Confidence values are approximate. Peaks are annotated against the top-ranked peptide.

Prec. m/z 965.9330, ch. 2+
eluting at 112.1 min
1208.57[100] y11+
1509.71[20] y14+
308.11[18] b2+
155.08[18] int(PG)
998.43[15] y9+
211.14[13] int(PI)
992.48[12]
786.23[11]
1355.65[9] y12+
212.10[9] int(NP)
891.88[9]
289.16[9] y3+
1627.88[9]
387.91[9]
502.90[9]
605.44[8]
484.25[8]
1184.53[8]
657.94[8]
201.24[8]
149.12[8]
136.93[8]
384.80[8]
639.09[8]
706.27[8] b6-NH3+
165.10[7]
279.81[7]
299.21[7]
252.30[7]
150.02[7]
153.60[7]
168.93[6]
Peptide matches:
- FC[Carbamidomethyl]NPGFPIGC[Carbamidomethyl]YVTEGGR, good, 90%
Calculated monoisotopic mass: 1929.8502 Da
Cleavages seen: 6 of 16
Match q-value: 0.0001
From protein: Transmembrane 9 superfamily member (TM9SF2, A0A671X164)
Residues: 160-176
Measured neutral mass: 1929.851 Da
Stretches of unproven order: F1-C2, P4-G5, P7-I8, G9-E14, G15-R17

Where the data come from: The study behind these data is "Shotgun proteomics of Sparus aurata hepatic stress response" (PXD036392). Organism(s): Sparus aurata. Sample conditions: material: liver; trial: net handling; time: 45 days. The protein sample was treated with trypsin for digestion. Instrument of acquisition: Q Exactive.